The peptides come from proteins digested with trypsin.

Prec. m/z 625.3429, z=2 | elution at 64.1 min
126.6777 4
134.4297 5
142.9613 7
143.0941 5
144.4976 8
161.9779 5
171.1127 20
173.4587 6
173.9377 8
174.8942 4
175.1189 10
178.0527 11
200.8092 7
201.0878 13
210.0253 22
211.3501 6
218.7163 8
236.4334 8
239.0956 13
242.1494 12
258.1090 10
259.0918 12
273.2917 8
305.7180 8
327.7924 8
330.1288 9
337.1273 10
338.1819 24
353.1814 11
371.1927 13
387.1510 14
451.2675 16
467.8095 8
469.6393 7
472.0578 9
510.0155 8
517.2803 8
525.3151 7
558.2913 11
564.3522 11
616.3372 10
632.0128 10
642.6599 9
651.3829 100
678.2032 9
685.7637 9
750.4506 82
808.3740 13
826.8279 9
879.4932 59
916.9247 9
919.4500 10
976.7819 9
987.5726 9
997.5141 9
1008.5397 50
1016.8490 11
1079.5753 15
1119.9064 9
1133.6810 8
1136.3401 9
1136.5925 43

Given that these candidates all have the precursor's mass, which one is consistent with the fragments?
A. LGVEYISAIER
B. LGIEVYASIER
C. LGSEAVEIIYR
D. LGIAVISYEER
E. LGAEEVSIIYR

(E)
Compare the matched b and y ions: 4 for A, 4 for B, 7 for C, 4 for D and 13 for E.

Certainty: firm
Fragment matches:
* 171.11 = b2
* 175.12 = y1
* 201.09 = AE internal
* 242.15 = b3
* 258.11 = GAE internal
* 259.09 = EE internal
* 330.13 = AEE internal
* 338.18 = y2
* 353.18 = b4-H2O
* 371.19 = b4
* 387.15 = GAEE internal
* 451.27 = y3
* 564.35 = y4
* 616.34 = p-H2O²⁺
* 651.38 = y5
* 750.45 = y6
* 879.49 = y7
* 1008.54 = y8
* 1079.58 = y9
* 1136.59 = y10